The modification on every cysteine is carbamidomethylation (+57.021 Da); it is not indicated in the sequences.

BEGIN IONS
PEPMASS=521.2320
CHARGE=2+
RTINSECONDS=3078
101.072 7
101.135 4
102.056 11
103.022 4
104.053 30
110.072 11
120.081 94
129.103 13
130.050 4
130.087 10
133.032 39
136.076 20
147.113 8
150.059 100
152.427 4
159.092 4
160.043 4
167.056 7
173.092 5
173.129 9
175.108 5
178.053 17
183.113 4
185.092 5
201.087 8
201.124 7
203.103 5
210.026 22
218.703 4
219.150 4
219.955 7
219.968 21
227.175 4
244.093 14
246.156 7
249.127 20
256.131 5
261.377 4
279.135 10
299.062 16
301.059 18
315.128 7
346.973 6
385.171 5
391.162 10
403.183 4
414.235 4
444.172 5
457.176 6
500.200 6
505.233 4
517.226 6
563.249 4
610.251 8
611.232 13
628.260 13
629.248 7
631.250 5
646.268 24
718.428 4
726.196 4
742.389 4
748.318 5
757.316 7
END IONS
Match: TTAENEFVM 99%
Mods: none | Chemical formula: C44H68N10O17S | Calculated monoisotopic mass: 1040.4485 Da | Mass error: +0.9 ppm | Share of listed intensity explained: 51% | Bonds covered: 6 of 8 | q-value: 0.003 | Species: Homo sapiens | Cleavage: one end was not made by the enzyme | Residues whose order the peaks leave open: A3-E4
Interpreted peaks: y1 150.059 | y2 249.127 | b2 203.103 | b4 403.183 | b5 517.226 | b6 646.268 | b2-H2O 185.092 | b3-H2O 256.131 | b4-H2O 385.171 | b5-NH3 500.200 | b6-H2O 628.260 | b6-NH3 629.248 | a2 175.108 | internal TA 173.092 | internal AE 201.087 | internal EN 244.093 | internal AEN 315.128 | internal NEF 391.162 | internal AENE 444.172 | imm E 102.056 | imm M 104.053 | imm F 120.081

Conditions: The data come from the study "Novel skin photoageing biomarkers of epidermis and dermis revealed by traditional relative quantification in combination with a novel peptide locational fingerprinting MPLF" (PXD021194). The sample material stems from Homo sapiens. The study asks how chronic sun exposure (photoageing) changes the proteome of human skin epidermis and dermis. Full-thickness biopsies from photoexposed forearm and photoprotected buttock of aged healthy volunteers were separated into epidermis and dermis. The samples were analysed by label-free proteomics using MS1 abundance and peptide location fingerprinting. Recorded for this sample: material: skin epidermis. Proteins were proteolysed with trypsin. For these measurements the instrument was Q Exactive and fragmentation was done by HCD.